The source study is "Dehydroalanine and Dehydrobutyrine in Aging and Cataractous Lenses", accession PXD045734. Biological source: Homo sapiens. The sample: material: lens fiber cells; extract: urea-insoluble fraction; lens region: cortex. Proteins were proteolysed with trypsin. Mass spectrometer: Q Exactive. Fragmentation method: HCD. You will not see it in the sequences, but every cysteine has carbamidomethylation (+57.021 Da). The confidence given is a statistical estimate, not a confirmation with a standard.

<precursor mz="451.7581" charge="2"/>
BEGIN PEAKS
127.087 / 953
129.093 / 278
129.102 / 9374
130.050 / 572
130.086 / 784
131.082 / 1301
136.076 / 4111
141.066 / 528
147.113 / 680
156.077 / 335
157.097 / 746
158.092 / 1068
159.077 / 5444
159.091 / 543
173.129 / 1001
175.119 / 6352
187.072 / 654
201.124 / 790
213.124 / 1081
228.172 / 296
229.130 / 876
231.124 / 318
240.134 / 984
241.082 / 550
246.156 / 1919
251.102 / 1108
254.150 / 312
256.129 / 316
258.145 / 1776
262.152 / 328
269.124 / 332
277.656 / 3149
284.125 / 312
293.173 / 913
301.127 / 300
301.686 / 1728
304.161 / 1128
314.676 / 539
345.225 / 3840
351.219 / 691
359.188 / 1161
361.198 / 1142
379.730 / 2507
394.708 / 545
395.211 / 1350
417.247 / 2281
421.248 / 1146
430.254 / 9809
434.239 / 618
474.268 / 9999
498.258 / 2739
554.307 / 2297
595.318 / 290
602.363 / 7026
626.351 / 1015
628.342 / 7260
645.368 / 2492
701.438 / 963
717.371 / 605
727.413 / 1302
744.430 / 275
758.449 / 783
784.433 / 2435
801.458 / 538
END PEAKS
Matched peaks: 175.119 (y1+); 246.156 (y2+); 345.225 (y3+); 474.268 (y4+); 645.368 (y5+); 744.430 (y6+); 801.458 (y7+); 159.077 (b2+); 258.145 (b3+); 158.092 (y1-NH3+); 229.130 (y2-NH3+); 628.342 (y5-NH3+); 314.676 (y5-NH3++); 727.413 (y6-NH3+); 784.433 (y7-NH3+); 141.066 (b2-H2O+); 240.134 (b3-H2O+); 131.082 (a2+); 129.102 (internal-GV-CO); 157.097 (internal-GV)
Suggested sequence: TGVK[+43.0058]EVAR
How sure: 0.90
Mods: carbamylation on K4 | Elemental formula: C37H67N13O13 | From protein: Lengsin (LGSN, Q5TDP6) | Organism: Homo sapiens | Observed mass: 901.502 Da